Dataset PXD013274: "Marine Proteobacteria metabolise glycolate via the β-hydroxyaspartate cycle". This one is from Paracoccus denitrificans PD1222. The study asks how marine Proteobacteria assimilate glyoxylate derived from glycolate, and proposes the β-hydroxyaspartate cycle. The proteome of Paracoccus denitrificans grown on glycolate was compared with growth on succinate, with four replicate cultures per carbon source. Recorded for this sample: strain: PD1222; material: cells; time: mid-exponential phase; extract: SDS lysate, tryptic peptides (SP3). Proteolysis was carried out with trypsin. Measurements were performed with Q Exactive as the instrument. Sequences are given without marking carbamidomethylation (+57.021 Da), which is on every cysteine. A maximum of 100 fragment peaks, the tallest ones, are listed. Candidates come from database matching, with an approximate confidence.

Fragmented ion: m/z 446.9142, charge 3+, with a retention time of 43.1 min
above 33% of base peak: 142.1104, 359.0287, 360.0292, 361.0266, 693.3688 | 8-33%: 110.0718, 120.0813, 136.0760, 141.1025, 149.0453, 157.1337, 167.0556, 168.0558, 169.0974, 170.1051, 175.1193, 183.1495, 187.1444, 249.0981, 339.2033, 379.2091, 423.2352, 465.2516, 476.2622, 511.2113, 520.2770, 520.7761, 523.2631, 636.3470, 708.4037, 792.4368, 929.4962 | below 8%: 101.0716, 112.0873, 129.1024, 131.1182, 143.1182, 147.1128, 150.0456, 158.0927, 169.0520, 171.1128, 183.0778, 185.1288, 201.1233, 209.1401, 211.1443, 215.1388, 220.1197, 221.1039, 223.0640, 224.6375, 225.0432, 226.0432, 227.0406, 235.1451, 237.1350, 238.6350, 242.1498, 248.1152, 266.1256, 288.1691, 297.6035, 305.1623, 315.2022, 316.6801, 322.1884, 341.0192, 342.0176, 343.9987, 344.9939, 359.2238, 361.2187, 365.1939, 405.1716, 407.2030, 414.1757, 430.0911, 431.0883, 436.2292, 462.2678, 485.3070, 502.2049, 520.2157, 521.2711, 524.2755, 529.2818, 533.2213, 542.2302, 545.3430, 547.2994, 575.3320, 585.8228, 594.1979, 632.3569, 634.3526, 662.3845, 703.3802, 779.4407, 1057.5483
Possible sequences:
1. APIQHVGISNFR - 99%
Modified residues: none
Error: +0.3 ppm
Explained intensity: 35%
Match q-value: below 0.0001
Residues the ladder does not order: none
What each peak is: {"immonium Q": 101.0716, "immonium H": 110.0718, "immonium R-NH3": 112.0873, "immonium F": 120.0813, "a(2)": 141.1025, "y(1)-NH3": 158.0927, "b(2)": 169.0974, "y(1)": 175.1193, "y(2)-NH3": 305.1623, "y(2)": 322.1884, "int PIQ": 339.2033, "int QHV": 365.1939, "int IQH": 379.2091, "y(11)³⁺": 423.2352, "y(3)": 436.2292, "y(8)²⁺": 465.2516, "int PIQH": 476.2622, "y(9)-H2O²⁺": 520.2770, "y(9)-H2O²⁺ M+1": 520.7761, "y(4)": 523.2631, "y(9)²⁺": 529.2818, "b(5)": 547.2994, "int PIQHV": 575.3320, "y(10)²⁺": 585.8228, "int PIQHVG": 632.3569, "y(11)²⁺": 634.3526, "y(5)": 636.3470, "y(6)": 693.3688, "y(7)": 792.4368, "y(8)": 929.4962, "y(9)": 1057.5483}